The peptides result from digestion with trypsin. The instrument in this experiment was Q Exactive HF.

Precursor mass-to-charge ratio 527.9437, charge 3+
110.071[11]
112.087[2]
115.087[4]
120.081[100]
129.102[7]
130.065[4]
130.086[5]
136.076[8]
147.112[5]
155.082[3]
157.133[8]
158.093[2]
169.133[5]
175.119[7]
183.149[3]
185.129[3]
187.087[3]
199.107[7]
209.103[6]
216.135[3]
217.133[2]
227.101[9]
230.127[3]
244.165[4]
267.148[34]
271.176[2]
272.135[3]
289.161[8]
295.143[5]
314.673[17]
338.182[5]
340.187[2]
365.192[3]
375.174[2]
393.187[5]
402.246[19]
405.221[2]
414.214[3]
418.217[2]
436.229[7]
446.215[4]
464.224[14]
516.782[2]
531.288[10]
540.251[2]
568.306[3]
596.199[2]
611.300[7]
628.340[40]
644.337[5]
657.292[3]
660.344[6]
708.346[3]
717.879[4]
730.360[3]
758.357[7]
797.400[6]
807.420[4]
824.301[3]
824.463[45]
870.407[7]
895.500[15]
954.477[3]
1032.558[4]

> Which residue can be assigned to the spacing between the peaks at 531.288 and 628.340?
The match is proline (P): gap 97.052, residue mass 97.053.

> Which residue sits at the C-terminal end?
Arginine, R.

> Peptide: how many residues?
15 residues long.

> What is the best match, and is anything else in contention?
FFGPTHAPVPEIGGR
ID confidence: high

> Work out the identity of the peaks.
110.071  imm(H)
112.087  imm(R-NH3)
120.081  imm(F)
155.082  int GP
158.093  y1-NH3
175.119  y1
199.107  int PT
209.103  int HA
227.101  int PE
267.148  a2
272.135  y3-NH3
289.161  y3
295.143  b2
314.673  y6++
340.187  int PEI
393.187  int GPTH
402.246  y4
405.221  int HAPV
516.782  y10++
531.288  y5
628.340  y6
644.337  y13++
717.879  y14++
758.357  b7
824.463  y8
895.500  y9
954.477  b9
1032.558  y10